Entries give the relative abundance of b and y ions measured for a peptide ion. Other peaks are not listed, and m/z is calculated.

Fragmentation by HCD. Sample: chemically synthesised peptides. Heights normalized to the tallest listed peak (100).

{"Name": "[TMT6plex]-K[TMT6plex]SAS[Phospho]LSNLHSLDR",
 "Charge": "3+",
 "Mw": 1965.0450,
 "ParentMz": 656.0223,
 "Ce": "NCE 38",
 "mz_values": [175.119, 290.146, 294.218, 314.164, 337.734, 373.252, 403.230, 456.751, 471.244, 490.262, 587.428, 613.831, 627.321, 740.405, 782.418, 838.961, 854.448, 896.474, 941.480, 1054.564],
 "intensity_values": [100.0, 2.0, 11.0, 8.0, 13.0, 20.0, 5.0, 2.0, 3.0, 19.0, 6.0, 3.0, 23.0, 7.0, 3.0, 5.0, 6.0, 4.0, 10.0, 8.0],
 "assignment": ["y1+", "y2+", "b1++", "y5++", "b2++", "b3++", "y3+", "b4++", "y8++", "y4+", "b1+", "b7++", "y5+", "y6+", "b10++", "b11++", "y7+", "b12++", "y8+", "y9+"]}

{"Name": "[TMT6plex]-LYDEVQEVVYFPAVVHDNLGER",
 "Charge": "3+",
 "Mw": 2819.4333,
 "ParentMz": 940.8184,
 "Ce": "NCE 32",
 "mz_values": [175.119, 343.254, 361.183, 420.702, 470.236, 474.267, 506.318, 519.770, 555.289, 588.310, 603.815, 621.345, 677.349, 703.337, 750.387, 758.881, 808.415, 840.396, 849.456, 939.464, 977.514, 1038.533, 1106.557, 1109.570, 1205.625, 1206.623, 1304.694, 1353.691, 1467.757, 1516.754, 1614.825, 1615.823],
 "intensity_values": [3.0, 2.0, 2.0, 6.0, 3.0, 1.0, 2.0, 4.0, 3.0, 15.0, 56.0, 6.0, 13.0, 8.0, 24.0, 3.0, 2.0, 18.0, 37.0, 17.0, 16.0, 7.0, 41.0, 8.0, 23.0, 100.0, 22.0, 21.0, 9.0, 17.0, 4.0, 9.0],
 "assignment": ["y1+", "b1+", "y3+", "y7++", "y8++", "y4+", "b2+", "y9++", "y10++", "y5+", "y11++", "b3+", "y12++", "y6+", "b4+", "y13++", "y14++", "y7+", "b5+", "y8+", "b6+", "y9+", "b7+", "y10+", "b8+", "y11+", "b9+", "y12+", "b10+", "y13+", "b11+", "y14+"]}

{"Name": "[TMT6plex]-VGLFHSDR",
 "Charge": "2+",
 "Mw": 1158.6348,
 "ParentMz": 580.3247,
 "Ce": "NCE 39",
 "mz_values": [175.119, 290.146, 329.239, 377.178, 386.260, 392.239, 435.755, 493.269, 499.344, 514.237, 646.413, 661.305, 774.389, 783.471, 831.411, 870.503, 985.530],
 "intensity_values": [100.0, 6.0, 18.0, 8.0, 20.0, 14.0, 9.0, 14.0, 39.0, 9.0, 57.0, 5.0, 4.0, 11.0, 31.0, 3.0, 24.0],
 "assignment": ["y1+", "y2+", "b1+", "y3+", "b2+", "b5++", "b6++", "b7++", "b3+", "y4+", "b4+", "y5+", "y6+", "b5+", "y7+", "b6+", "b7+"]}

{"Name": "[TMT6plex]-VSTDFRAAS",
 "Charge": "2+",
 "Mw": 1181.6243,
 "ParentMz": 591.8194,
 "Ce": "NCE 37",
 "mz_values": [106.050, 177.087, 329.239, 404.225, 416.271, 468.261, 503.780, 517.318, 539.298, 551.294, 632.345, 666.321, 767.368, 779.414, 854.400],
 "intensity_values": [1.0, 3.0, 14.0, 3.0, 6.0, 17.0, 4.0, 6.0, 7.0, 100.0, 99.0, 2.0, 2.0, 6.0, 12.0],
 "assignment": ["y1+", "y2+", "b1+", "y4+", "b2+", "b6++", "b7++", "b3+", "b8++", "y5+", "b4+", "y6+", "y7+", "b5+", "y8+"]}

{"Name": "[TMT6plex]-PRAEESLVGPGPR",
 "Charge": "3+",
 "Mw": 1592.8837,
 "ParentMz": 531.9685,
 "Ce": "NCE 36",
 "mz_values": [175.119, 213.627, 242.137, 242.166, 272.172, 277.684, 291.672, 329.193, 342.206, 406.727, 426.246, 450.243, 483.267, 506.785, 556.319, 582.336, 584.830, 633.356, 634.341, 661.867, 695.420, 710.393, 782.452, 812.446, 899.478, 911.495, 1012.562, 1040.537, 1111.631, 1168.652, 1322.727],
 "intensity_values": [18.0, 17.0, 6.0, 12.0, 5.0, 2.0, 2.0, 10.0, 21.0, 25.0, 32.0, 40.0, 100.0, 55.0, 30.0, 56.0, 47.0, 3.0, 1.0, 20.0, 13.0, 10.0, 22.0, 5.0, 18.0, 12.0, 24.0, 4.0, 10.0, 8.0, 1.0],
 "assignment": ["y1+", "y4++", "y5++", "b2++", "y2+", "b3++", "y6++", "y3+", "b4++", "b5++", "y4+", "b6++", "y5+", "b7++", "b8++", "y6+", "b9++", "b10++", "y12++", "b11++", "y7+", "b12++", "y8+", "b5+", "b6+", "y9+", "b7+", "y10+", "b8+", "b9+", "b11+"]}

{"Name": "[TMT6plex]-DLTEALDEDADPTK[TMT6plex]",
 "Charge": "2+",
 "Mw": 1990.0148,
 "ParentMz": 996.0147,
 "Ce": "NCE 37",
 "mz_values": [345.197, 376.276, 458.281, 477.323, 559.329, 574.376, 688.371, 759.409, 760.440, 872.493, 875.467, 1004.510, 1116.562, 1119.537, 1231.589, 1232.621, 1302.626, 1303.658, 1417.653],
 "intensity_values": [35.0, 26.0, 15.0, 6.0, 13.0, 100.0, 23.0, 17.0, 10.0, 6.0, 2.0, 3.0, 2.0, 2.0, 6.0, 4.0, 1.0, 2.0, 8.0],
 "assignment": ["b1+", "y1+", "b2+", "y2+", "b3+", "y3+", "b4+", "b5+", "y5+", "b6+", "y6+", "y7+", "b8+", "y8+", "b9+", "y9+", "b10+", "y10+", "b11+"]}

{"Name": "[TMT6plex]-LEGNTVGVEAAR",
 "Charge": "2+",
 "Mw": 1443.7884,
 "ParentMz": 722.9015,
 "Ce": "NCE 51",
 "mz_values": [175.119, 246.156, 317.193, 343.254, 446.236, 472.297, 529.318, 545.304, 602.326, 643.361, 701.394, 744.409, 802.442, 843.477, 900.499, 973.506],
 "intensity_values": [100.0, 13.0, 29.0, 41.0, 4.0, 34.0, 25.0, 2.0, 8.0, 63.0, 7.0, 40.0, 2.0, 8.0, 22.0, 4.0],
 "assignment": ["y1+", "y2+", "y3+", "b1+", "y4+", "b2+", "b3+", "y5+", "y6+", "b4+", "y7+", "b5+", "y8+", "b6+", "b7+", "y10+"]}

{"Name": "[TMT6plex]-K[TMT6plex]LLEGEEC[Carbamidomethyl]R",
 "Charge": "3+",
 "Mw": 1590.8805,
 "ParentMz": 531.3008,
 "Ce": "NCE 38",
 "mz_values": [175.119, 294.218, 335.150, 350.760, 407.302, 464.192, 471.823, 500.334, 564.855, 587.428, 629.376, 650.256, 709.392, 779.299, 892.383, 1005.467],
 "intensity_values": [27.0, 29.0, 77.0, 36.0, 29.0, 21.0, 36.0, 27.0, 76.0, 5.0, 100.0, 36.0, 27.0, 31.0, 14.0, 13.0],
 "assignment": ["y1+", "b1++", "y2+", "b2++", "b3++", "y3+", "b4++", "b5++", "b6++", "b1+", "b7++", "y5+", "b8++", "y6+", "y7+", "y8+"]}

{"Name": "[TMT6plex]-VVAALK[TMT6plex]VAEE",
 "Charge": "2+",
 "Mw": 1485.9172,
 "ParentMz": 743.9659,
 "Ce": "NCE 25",
 "mz_values": [148.060, 329.239, 428.307, 499.344, 520.865, 570.399, 579.850, 605.918, 670.439, 683.465, 804.466, 917.551, 988.588, 1059.625, 1158.693],
 "intensity_values": [3.0, 43.0, 24.0, 16.0, 28.0, 62.0, 4.0, 71.0, 100.0, 12.0, 12.0, 8.0, 8.0, 15.0, 21.0],
 "assignment": ["y1+", "b1+", "b2+", "b3+", "b6++", "b7++", "y9++", "b8++", "b9++", "b5+", "y5+", "y6+", "y7+", "y8+", "y9+"]}

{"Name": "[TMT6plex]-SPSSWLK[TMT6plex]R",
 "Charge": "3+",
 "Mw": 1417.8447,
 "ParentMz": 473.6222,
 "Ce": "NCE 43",
 "mz_values": [175.119, 266.692, 317.202, 323.234, 414.255, 416.274, 459.790, 501.287, 503.306, 532.377, 551.832, 588.319, 622.874, 645.461, 774.398, 887.482, 918.572, 1005.604, 1102.657],
 "intensity_values": [100.0, 5.0, 76.0, 4.0, 1.0, 5.0, 4.0, 23.0, 6.0, 2.0, 43.0, 42.0, 12.0, 3.0, 11.0, 5.0, 2.0, 3.0, 3.0],
 "assignment": ["y1+", "y2++", "b1+", "y3++", "b2+", "y4++", "y5++", "b3+", "y6++", "y2+", "y7++", "b4+", "b7++", "y3+", "b5+", "b6+", "y5+", "y6+", "y7+"]}

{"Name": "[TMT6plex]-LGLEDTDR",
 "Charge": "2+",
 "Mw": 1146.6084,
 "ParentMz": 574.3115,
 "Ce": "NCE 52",
 "mz_values": [175.119, 290.146, 343.254, 391.194, 400.276, 506.221, 513.360, 635.263, 642.402, 757.429, 805.369],
 "intensity_values": [100.0, 7.0, 16.0, 32.0, 37.0, 5.0, 14.0, 1.0, 6.0, 6.0, 2.0],
 "assignment": ["y1+", "y2+", "b1+", "y3+", "b2+", "y4+", "b3+", "y5+", "b4+", "b5+", "y7+"]}

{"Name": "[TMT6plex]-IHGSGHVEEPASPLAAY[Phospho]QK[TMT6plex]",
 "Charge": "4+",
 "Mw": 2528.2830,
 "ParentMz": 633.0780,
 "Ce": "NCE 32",
 "mz_values": [376.276, 409.704, 445.223, 477.579, 504.334, 509.930, 588.304, 636.830, 672.349, 715.865, 747.364, 764.391, 818.401, 820.933, 856.452, 889.438, 891.970, 1175.601],
 "intensity_values": [100.0, 47.0, 30.0, 14.0, 85.0, 29.0, 52.0, 10.0, 34.0, 92.0, 63.0, 25.0, 46.0, 63.0, 31.0, 21.0, 10.0, 14.0],
 "assignment": ["y1+", "y4++", "y5++", "b12+++", "y2+", "b13+++", "b9++", "b10++", "b11++", "b12++", "y3+", "b13++", "y4+", "b14++", "b15++", "y5+", "b16++", "b9+"]}